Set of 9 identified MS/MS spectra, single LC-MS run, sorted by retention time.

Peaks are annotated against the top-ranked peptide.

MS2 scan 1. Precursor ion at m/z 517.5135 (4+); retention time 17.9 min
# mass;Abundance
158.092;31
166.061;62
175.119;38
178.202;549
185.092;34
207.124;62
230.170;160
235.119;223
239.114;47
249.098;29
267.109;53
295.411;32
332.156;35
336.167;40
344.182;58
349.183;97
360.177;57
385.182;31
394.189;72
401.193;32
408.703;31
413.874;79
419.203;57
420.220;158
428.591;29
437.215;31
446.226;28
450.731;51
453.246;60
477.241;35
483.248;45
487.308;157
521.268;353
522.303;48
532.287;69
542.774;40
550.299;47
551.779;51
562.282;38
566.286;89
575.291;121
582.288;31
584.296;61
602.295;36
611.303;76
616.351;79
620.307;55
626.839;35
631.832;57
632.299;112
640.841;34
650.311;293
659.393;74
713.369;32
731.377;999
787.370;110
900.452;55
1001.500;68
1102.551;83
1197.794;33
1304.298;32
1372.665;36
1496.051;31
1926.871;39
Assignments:
- 175.12: y1
- 349.18: y3
- 420.22: y4
- 521.27: y5
- 650.31: y6
- 787.37: y7
- 394.19: y7++
- 900.45: y8
- 450.73: y8++
- 1001.50: y9
- 1102.55: y10
- 551.78: y10++
- 620.31: y11++
- 413.87: y11+++
- 446.23: y12+++
- 487.31: b2
- 616.35: b3
- 731.38: b4
- 483.25: b6++
- 584.30: b8++
- 640.84: b9++
- 158.09: y1-NH3
- 332.16: y3-NH3
- 632.30: y6-H2O
- 385.18: y7-H2O++
- 542.77: y10-H2O++
- 611.30: y11-H2O++
- 713.37: b4-H2O
- 575.29: b8-H2O++
- 631.83: b9-H2O++
- 207.12: int. PH-CO
- 235.12: int. PH
- 239.11: int. HT
- 249.10: int. HE-H2O
- 267.11: int. HE
- 336.17: int. PHT
- 437.22: int. PHTT
- 453.25: int. HTTL
- 550.30: int. PHTTL
- 230.17: tag ion
Sequence: K[TMT6plex]EEDPHTTLHETASSR (probable, 90%) or [TMT6plex]-KEEDPHTTLHETASSR (unlikely, 5%)
Mods: a TMT 6/10/11-plex tag on K1; Formula: C83[13C]4H140N25[15N]O32; Mass error: +0.8 ppm; Bond coverage: 13 of 15; Order taken from the database: K1-E2

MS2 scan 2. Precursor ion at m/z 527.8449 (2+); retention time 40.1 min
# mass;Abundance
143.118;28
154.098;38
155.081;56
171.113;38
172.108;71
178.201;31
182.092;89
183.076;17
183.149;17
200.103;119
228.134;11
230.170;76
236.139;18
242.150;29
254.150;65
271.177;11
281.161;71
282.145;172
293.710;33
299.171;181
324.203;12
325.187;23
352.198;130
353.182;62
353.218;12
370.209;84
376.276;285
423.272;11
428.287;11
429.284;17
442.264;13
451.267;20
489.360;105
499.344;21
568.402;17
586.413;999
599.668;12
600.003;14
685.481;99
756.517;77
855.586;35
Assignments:
- 376.28: y1
- 489.36: y2
- 586.41: y3
- 685.48: y4
- 756.52: y5
- 855.59: y6
- 200.10: b2
- 299.17: b3
- 370.21: b4
- 568.40: y3-H2O
- 182.09: b2-H2O
- 183.08: b2-NH3
- 281.16: b3-H2O
- 282.15: b3-NH3
- 352.20: b4-H2O
- 353.18: b4-NH3
- 451.27: b5-H2O
- 172.11: a2
- 271.18: a3
- 143.12: int. AV-CO
- 171.11: int. AV
- 242.15: int. AVA
- 230.17: tag ion
Sequence: QAVAVPLK[TMT6plex] (confident, 99%)
Mods: a TMT 6/10/11-plex tag on K8; Formula: C46[13C]4H88N11[15N]O12; Mass error: +0.3 ppm; Bond coverage: 6 of 7; Order taken from the database: Q1-A2

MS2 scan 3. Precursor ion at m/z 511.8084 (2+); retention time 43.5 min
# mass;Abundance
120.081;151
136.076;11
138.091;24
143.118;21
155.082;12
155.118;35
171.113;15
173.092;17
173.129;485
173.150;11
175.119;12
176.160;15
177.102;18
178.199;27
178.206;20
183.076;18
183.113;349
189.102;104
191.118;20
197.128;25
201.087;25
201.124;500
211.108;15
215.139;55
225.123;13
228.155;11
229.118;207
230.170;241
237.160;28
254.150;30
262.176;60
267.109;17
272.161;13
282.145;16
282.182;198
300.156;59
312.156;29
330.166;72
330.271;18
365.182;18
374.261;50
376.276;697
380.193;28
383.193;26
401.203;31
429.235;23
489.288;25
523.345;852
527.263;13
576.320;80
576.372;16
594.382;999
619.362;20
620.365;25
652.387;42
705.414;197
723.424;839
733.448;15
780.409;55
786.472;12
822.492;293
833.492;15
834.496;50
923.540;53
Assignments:
- 376.28: y1
- 523.35: y2
- 652.39: y3
- 171.11: b2
- 272.16: b3
- 733.45: y4-H2O
- 834.50: y5-H2O
- 254.15: b3-H2O
- 143.12: a2
- 312.16: int. TVE-H2O
- 330.17: int. TVE
- 429.24: int. VTVE
- 120.08: Imm-F
- 230.17: tag ion
Sequence: AVTVEFK[TMT6plex] (probable, 95%)
Mods: a TMT 6/10/11-plex tag on K7; Formula: C45[13C]4H80N9[15N]O13; Mass error: +1.1 ppm; Bond coverage: 5 of 6; Order taken from the database: A1-V2

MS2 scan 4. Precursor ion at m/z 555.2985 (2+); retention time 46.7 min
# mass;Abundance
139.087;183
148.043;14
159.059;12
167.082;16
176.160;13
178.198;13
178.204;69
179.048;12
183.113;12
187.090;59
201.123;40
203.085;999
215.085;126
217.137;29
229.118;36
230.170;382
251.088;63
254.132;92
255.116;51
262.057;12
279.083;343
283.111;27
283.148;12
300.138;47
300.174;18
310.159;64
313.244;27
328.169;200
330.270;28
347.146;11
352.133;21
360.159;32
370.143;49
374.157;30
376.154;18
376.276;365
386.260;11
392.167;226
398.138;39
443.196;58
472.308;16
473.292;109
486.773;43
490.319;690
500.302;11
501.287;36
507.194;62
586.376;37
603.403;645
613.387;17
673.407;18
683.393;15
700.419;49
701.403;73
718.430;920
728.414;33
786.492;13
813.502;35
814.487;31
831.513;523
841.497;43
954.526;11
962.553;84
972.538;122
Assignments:
- 376.28: y1
- 490.32: y2
- 603.40: y3
- 718.43: y4
- 831.51: y5
- 962.55: y6
- 279.08: b2
- 392.17: b3
- 507.19: b4
- 472.31: y2-H2O
- 473.29: y2-NH3
- 586.38: y3-NH3
- 700.42: y4-H2O
- 701.40: y4-NH3
- 813.50: y5-H2O
- 814.49: y5-NH3
- 215.09: b2-CH4SO
- 328.17: b3-CH4SO
- 374.16: b3-H2O
- 443.20: b4-CH4SO
- 251.09: a2
- 201.12: int. LD-CO
- 229.12: int. LD
- 360.16: int. MLD
- 230.17: tag ion
Sequence: M[Oxidation]MLDLNK[TMT6plex] (confident, 98%)
Mods: oxidation on M1 and a TMT 6/10/11-plex tag on K7; Formula: C44[13C]4H85N10[15N]O14S2; Mass error: +0.1 ppm; Bond coverage: 6 of 6; Order taken from the database: none

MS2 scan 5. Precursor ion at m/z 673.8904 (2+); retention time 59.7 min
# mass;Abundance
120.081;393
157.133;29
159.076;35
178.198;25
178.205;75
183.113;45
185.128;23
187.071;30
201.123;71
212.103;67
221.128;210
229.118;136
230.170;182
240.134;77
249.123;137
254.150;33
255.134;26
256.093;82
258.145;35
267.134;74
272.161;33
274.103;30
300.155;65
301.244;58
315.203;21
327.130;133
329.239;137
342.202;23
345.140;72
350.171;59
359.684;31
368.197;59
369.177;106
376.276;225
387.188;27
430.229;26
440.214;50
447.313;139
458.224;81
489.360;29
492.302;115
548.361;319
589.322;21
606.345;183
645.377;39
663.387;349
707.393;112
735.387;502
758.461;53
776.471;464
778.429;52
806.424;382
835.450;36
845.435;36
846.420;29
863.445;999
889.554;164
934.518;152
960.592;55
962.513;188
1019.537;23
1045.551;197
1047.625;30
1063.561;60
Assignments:
- 376.28: y1
- 447.31: y2
- 548.36: y3
- 663.39: y4
- 776.47: y5
- 889.55: y6
- 960.59: y7
- 1047.63: y8
- 229.12: b2
- 300.16: b3
- 387.19: b4
- 458.22: b5
- 645.38: y4-H2O
- 758.46: y5-H2O
- 369.18: b4-H2O
- 440.21: b5-H2O
- 201.12: a2
- 272.16: a3
- 430.23: a5
- 256.09: int. DAS-H2O
- 274.10: int. DAS
- 342.20: int. ILD
- 345.14: int. DASA
- 230.17: tag ion
Sequence: LDASAILDTAK[TMT6plex] (confident, 99%)
Mods: a TMT 6/10/11-plex tag on K11; Formula: C56[13C]4H104N13[15N]O20; Mass error: +0.5 ppm; Bond coverage: 9 of 10; Order taken from the database: L1-D2

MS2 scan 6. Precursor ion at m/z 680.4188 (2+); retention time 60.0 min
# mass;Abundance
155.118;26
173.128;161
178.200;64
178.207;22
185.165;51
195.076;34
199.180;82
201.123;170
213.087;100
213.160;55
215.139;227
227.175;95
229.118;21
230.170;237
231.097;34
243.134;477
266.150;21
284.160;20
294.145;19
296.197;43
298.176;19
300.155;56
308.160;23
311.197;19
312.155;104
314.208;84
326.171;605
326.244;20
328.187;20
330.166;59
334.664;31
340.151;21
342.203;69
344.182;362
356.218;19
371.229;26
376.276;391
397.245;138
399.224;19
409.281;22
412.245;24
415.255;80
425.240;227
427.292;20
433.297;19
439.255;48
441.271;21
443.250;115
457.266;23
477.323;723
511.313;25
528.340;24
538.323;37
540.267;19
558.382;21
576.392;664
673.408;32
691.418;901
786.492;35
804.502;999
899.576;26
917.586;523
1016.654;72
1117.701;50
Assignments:
- 376.28: y1
- 477.32: y2
- 576.39: y3
- 691.42: y4
- 804.50: y5
- 917.59: y6
- 1016.65: y7
- 1117.70: y8
- 243.13: b2
- 344.18: b3
- 443.25: b4
- 558.38: y3-H2O
- 673.41: y4-H2O
- 786.49: y5-H2O
- 899.58: y6-H2O
- 326.17: b3-H2O
- 425.24: b4-H2O
- 538.32: b5-H2O
- 215.14: a2
- 415.26: a4
- 173.13: int. TV-CO
- 185.17: int. VI-CO
- 199.18: int. IL-CO
- 201.12: int. TV
- 213.09: int. ET-H2O
- 213.16: int. VI
- 227.18: int. IL
- 229.12: int. LD
- 231.10: int. ET
- 296.20: int. TVI-H2O
- 312.16: int. ETV-H2O
- 314.21: int. TVI
- 326.24: int. VIL
- 328.19: int. LDV
- 330.17: int. ETV
- 342.20: int. ILD
- 427.29: int. TVIL
- 441.27: int. VILD
- 230.17: tag ion
Sequence: LETVILDVTK[TMT6plex] (confident, 99%)
Mods: a TMT 6/10/11-plex tag on K10; Formula: C59[13C]4H111N12[15N]O19; Mass error: +0.5 ppm; Bond coverage: 8 of 9; Order taken from the database: L1-E2

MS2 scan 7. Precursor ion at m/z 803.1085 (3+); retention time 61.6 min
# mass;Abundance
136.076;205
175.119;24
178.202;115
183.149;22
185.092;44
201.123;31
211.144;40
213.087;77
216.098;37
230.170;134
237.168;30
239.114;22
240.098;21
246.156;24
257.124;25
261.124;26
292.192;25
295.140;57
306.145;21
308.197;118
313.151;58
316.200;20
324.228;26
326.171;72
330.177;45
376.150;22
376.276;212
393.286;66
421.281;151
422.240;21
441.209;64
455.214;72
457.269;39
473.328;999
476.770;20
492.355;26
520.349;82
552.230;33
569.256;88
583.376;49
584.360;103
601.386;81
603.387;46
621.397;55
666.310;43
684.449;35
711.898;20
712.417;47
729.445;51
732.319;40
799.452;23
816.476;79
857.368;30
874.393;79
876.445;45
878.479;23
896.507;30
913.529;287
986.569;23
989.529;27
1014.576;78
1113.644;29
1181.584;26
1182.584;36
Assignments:
- 376.28: y1
- 473.33: y2
- 237.17: y2++
- 601.39: y3
- 729.45: y4
- 816.48: y5
- 913.53: y6
- 457.27: y6++
- 1014.58: y7
- 1113.64: y8
- 306.15: b3
- 874.39: b8
- 1181.58: b11
- 583.38: y3-H2O
- 584.36: y3-NH3
- 712.42: y4-NH3
- 799.45: y5-NH3
- 896.51: y6-NH3
- 857.37: b8-NH3
- 183.15: int. PL-CO
- 185.09: int. PS
- 201.12: int. VT
- 211.14: int. PL
- 213.09: int. PD
- 216.10: int. SQ
- 257.12: int. QQ
- 261.12: int. YP
- 295.14: int. PSQ-H2O
- 308.20: int. PPL
- 313.15: int. PSQ
- 324.23: int. PLI
- 326.17: int. PDL
- 376.15: int. YPD
- 421.28: int. PPLI
- 422.24: int. NPPL
- 441.21: int. PSQQ
- 455.21: int. PDLE
- 520.35: int. PPLIV
- 569.26: int. PDLEN
- 621.40: int. PPLIVT
- 666.31: int. PDLENP
- 136.08: Imm-Y
- 230.17: tag ion
- 1182.58: b11 isotope
Sequence: AAYPDLENPPLIVTPSQQPK[TMT6plex] (confident, 99%)
Mods: a TMT 6/10/11-plex tag on K20; Formula: C107[13C]4H176N25[15N]O33; Mass error: +1.6 ppm; Bond coverage: 11 of 19; Order taken from the database: A1-Y3, P4-N8, P9-L11

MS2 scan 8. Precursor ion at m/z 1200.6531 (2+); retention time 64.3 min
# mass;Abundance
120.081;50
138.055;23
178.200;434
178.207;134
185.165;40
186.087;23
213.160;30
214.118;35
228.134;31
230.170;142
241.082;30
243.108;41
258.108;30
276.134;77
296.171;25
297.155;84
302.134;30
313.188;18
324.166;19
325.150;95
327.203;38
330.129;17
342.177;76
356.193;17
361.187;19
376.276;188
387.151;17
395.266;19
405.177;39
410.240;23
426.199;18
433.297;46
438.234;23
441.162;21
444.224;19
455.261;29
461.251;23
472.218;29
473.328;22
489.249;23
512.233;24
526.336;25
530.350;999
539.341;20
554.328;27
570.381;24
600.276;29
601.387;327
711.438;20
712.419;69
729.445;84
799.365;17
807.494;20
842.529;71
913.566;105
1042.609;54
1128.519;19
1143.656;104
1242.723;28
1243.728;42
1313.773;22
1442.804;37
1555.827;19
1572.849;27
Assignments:
- 376.28: y1
- 433.30: y2
- 530.35: y3
- 601.39: y4
- 729.45: y5
- 842.53: y6
- 913.57: y7
- 1042.61: y8
- 1143.66: y9
- 1242.72: y10
- 1313.77: y11
- 1442.80: y12
- 213.16: b2
- 455.26: b5
- 554.33: b6
- 712.42: y5-NH3
- 438.23: b5-NH3
- 185.17: a2
- 526.34: a6
- 186.09: int. QG
- 214.12: int. GGV
- 228.13: int. VQ
- 243.11: int. QGG
- 258.11: int. QE
- 276.13: int. FQ
- 297.16: int. QAP
- 302.13: int. TEA
- 313.19: int. ALQ
- 330.13: int. EEA
- 342.18: int. VQGG
- 361.19: int. GGVF
- 387.15: int. QEE
- 405.18: int. FQE
- 410.24: int. LQAP
- 120.08: Imm-F
- 230.17: tag ion
- 1243.73: y10 isotope
Sequence: LVQGGVFQEEAVTEALQAPGK[TMT6plex] (confident, 99%)
Mods: a TMT 6/10/11-plex tag on K21; Formula: C104[13C]4H175N26[15N]O34; Mass error: +0.7 ppm; Bond coverage: 15 of 20; Order taken from the database: L1-V2, Q3-G5, F7-E9

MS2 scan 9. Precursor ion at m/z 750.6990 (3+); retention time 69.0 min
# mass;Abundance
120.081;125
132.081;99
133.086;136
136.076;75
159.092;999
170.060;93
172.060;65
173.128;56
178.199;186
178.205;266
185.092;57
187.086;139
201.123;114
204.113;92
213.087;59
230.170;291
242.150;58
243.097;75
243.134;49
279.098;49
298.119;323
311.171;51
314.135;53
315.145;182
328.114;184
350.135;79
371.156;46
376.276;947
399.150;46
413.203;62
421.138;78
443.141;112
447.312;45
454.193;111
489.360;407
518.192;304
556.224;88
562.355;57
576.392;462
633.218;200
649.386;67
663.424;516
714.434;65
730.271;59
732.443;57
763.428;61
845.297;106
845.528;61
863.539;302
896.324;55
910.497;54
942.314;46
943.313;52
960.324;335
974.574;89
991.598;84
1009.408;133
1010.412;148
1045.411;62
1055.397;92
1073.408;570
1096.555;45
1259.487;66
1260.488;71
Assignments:
- 376.28: y1
- 489.36: y2
- 576.39: y3
- 663.42: y4
- 863.54: y6
- 991.60: y7
- 213.09: b2
- 314.14: b3
- 371.16: b4
- 518.19: b5
- 633.22: b6
- 730.27: b7
- 845.30: b8
- 960.32: b9
- 1073.41: b10
- 1259.49: b11
- 732.44: y5-H2O
- 845.53: y6-H2O
- 974.57: y7-NH3
- 454.19: b5-CH4SO
- 896.32: b9-CH4SO
- 942.31: b9-H2O
- 1009.41: b10-CH4SO
- 1055.40: b10-H2O
- 185.09: a2
- 1045.41: a10
- 173.13: int. LS-CO
- 201.12: int. LS
- 242.15: int. QL
- 315.15: int. WQ
- 328.11: int. DPD
- 421.14: int. TGM[Oxidation]D
- 443.14: int. DPDD
- 159.09: Imm-W
- 230.17: tag ion
- 943.31: b9-H2O isotope
- 1010.41: b10-CH4SO isotope
- 1260.49: b11 isotope
Sequence: DPTGM[Oxidation]DPDDIWQLSSSLK[TMT6plex] (confident, 99%)
Mods: oxidation on M5 and a TMT 6/10/11-plex tag on K18; Formula: C94[13C]4H153N22[15N]O35S; Mass error: +1.2 ppm; Bond coverage: 15 of 17; Order taken from the database: D1-P2, L13-S14

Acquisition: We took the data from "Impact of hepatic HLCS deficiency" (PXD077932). The sample was obtained from Mus musculus. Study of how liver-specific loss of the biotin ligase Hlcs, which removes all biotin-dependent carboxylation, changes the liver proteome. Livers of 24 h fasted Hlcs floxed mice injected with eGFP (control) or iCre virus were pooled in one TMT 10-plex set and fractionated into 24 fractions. Liver lysed in 8 M urea/TEAB, digested with LysC and trypsin, TMT 10-plex labelled, basic pH reverse-phase fractionation into 24 fractions, each run 2 h on Easy nLC 1200 with Orbitrap Fusion Lumos, HCD MS2. Sample details: run type: fraction series; material: liver; genotype: Hlcs floxed; time: 24 h fasted; tmt mix: eGFP-injected control and iCre-injected Hlcs liver knockout; fraction: 15. Proteolytic enzyme: trypsin. MS instrument: Orbitrap Fusion Lumos | fragmentation: HCD.